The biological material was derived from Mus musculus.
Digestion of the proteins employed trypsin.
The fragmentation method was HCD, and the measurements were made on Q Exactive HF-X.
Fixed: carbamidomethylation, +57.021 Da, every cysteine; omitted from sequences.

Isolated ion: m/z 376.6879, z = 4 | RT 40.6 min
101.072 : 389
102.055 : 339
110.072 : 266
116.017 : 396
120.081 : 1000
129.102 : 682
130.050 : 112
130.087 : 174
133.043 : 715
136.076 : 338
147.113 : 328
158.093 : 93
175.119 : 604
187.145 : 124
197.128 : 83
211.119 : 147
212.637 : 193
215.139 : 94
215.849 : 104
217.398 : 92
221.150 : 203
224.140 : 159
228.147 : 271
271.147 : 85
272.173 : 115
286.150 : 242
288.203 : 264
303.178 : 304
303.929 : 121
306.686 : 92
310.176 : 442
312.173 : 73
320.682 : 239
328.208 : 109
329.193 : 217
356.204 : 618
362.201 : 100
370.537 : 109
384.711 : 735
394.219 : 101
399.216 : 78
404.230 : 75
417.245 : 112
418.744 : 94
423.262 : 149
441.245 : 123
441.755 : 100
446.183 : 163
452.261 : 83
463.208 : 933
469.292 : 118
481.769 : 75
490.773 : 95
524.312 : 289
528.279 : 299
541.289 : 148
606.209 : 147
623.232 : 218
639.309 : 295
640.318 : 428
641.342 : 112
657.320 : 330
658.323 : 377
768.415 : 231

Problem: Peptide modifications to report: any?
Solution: No.

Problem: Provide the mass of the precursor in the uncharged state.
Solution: 1502.722 Da, which is the difference m/z − 1.00728 multiplied by 4.

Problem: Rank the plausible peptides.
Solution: KGAHFVQLCCQR [99%]

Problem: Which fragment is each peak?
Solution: {"101.072": "imm(Q)", "110.072": "imm(H)", "120.081": "b3-H2O++", "133.043": "imm(C(cam))", "158.093": "y1-NH3", "175.119": "y1", "271.147": "b5++", "286.150": "y2-NH3", "303.178": "y2", "320.682": "b6++", "384.711": "b7++", "394.219": "b4", "446.183": "y3-NH3", "463.208": "y3", "541.289": "b5", "606.209": "y4-NH3", "768.415": "b7"}

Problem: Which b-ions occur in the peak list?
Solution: b4, b5, b6 and b7.

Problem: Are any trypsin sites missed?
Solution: Uncut after K1; total 1.

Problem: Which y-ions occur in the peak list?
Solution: y1, y2 and y3.